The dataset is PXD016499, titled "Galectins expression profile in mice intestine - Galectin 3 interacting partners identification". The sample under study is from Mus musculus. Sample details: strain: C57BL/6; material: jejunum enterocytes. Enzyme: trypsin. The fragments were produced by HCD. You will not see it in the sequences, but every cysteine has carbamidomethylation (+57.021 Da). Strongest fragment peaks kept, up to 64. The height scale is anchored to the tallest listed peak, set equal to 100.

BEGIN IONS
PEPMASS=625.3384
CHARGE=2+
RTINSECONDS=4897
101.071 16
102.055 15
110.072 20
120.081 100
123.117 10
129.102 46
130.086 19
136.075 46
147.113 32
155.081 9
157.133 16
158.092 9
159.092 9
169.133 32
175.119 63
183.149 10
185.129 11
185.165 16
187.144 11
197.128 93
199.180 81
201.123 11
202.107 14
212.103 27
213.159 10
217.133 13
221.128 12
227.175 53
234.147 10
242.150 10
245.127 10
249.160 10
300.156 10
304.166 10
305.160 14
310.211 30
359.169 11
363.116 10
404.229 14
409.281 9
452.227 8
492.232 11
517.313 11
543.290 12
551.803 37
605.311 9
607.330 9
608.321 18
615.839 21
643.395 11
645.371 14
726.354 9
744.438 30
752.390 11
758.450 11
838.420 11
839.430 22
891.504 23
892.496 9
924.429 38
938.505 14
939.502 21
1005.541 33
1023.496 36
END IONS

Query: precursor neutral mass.
1248.662 Da, found by subtracting 1.00728 from the m/z and multiplying the difference by 2.

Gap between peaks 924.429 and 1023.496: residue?
A difference of 99.067 is observed; it matches valine (V), residue mass 99.068.

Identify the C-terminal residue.
K (lysine).

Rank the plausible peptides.
LLVGDFIEESK (0.99)

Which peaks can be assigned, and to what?
102.055 [immonium E], 120.081 [immonium F], 129.102 [y1-18], 130.086 [y1-17], 147.113 [y1], 199.180 [a2], 227.175 [b2], 234.147 [y2], 492.232 [y4], 605.311 [y5], 645.371 [b6], 752.390 [y6], 758.450 [b7], 924.429 [y8], 1023.496 [y9]